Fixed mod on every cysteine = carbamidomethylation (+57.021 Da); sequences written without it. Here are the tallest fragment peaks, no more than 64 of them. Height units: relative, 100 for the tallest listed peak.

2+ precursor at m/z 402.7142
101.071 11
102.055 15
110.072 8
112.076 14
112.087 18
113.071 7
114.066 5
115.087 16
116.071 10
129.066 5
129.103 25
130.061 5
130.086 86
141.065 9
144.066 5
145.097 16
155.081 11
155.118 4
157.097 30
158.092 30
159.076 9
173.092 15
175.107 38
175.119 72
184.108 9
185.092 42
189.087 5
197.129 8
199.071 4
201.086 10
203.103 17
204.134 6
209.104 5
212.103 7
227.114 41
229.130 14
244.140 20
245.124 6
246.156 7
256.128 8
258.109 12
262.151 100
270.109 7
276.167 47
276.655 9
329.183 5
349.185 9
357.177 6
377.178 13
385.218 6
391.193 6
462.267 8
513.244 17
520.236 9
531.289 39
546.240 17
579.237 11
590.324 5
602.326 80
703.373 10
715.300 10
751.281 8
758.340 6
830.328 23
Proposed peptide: TTAEGVAR (confidence 0.99)
Mods: none
Calculated monoisotopic mass: 803.4137 Da
Cleavages seen: 5 of 7
Precursor neutral mass: 803.414 Da
Order not fixed by the main ion series: E4-V6
Peaks accounted for: y1 +R 175.119 | y2 +A 246.156 | y5 +EGV 531.289 | y6 +A 602.326 | y7 +T 703.373 | b2 +TT 203.103 | y1-NH3 158.092 | y2-NH3 229.130 | y4-NH3 385.218 | b2-H2O 185.092 | b3-H2O 256.128 | a2 175.107 | int(AEG) 258.109 | int(AEGV) 357.177 | Imm-E 102.055 | Imm-R-NH3 112.087

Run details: The sample comes from Mus musculus. Sample conditions: strain: C57BL/6J; material: hippocampus; time: 7 days after status epilepticus induction. Protease used: trypsin. Acquisition instrument: Q Exactive.